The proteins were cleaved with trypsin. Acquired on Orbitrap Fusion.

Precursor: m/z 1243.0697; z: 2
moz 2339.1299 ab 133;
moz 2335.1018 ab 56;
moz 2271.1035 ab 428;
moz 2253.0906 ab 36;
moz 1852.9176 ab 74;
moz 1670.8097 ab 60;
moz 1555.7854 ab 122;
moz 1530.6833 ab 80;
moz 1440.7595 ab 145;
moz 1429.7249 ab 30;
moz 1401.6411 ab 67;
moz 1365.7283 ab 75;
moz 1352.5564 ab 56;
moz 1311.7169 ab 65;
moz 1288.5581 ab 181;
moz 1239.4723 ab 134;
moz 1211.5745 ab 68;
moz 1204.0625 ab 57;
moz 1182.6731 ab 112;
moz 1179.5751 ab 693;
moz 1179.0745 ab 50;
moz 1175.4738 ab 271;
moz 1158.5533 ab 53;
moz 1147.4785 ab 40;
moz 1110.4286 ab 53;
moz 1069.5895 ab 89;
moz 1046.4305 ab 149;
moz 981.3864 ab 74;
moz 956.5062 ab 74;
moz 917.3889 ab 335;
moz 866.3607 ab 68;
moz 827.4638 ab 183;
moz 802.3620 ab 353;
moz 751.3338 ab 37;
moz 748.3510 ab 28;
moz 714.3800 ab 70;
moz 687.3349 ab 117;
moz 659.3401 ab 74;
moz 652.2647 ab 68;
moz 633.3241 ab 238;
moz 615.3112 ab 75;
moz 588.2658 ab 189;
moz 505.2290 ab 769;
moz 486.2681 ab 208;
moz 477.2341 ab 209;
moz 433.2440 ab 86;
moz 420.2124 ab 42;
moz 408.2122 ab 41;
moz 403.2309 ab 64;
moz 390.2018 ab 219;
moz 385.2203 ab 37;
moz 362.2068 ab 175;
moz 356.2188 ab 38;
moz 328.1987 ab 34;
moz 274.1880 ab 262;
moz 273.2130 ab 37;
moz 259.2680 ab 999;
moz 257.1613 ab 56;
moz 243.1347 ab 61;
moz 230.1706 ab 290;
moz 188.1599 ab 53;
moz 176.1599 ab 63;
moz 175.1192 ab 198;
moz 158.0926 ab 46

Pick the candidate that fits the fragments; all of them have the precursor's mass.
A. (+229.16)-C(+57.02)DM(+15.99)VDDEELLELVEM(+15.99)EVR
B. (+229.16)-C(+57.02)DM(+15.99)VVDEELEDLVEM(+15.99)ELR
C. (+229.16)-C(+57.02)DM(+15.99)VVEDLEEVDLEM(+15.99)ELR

A

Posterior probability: 0.99
Fragment matches: y1-NH3 (158.0926); y1 (175.1192); intact tag (230.1706); y2-NH3 (257.1613); y2 (274.1880); ELL internal (356.2188); a1 (362.2068); y3-H2O (385.2203); b1 (390.2018); y3 (403.2309); a2 (477.2341); y4-CH4SO (486.2681); b2 (505.2290); b3-CH4SO (588.2658); y5-CH4SO (615.3112); b3 (652.2647); b4-CH4SO (687.3349); y6-CH4SO (714.3800); b4 (751.3338); b5-CH4SO (802.3620); y7-CH4SO (827.4638); b5 (866.3607); b6-CH4SO (917.3889); y8-CH4SO (956.5062); b6 (981.3864); b7-CH4SO (1046.4305); y9-CH4SO (1069.5895); b7 (1110.4286); b8-CH4SO (1175.4738); y10-CH4SO (1182.6731); b8 (1239.4723); b9-CH4SO (1288.5581); y11-CH4SO (1311.7169); b9 (1352.5564); b10-CH4SO (1401.6411); y12-CH4SO (1440.7595); b11-CH4SO (1530.6833); y13-CH4SO (1555.7854); y14-CH4SO (1670.8097)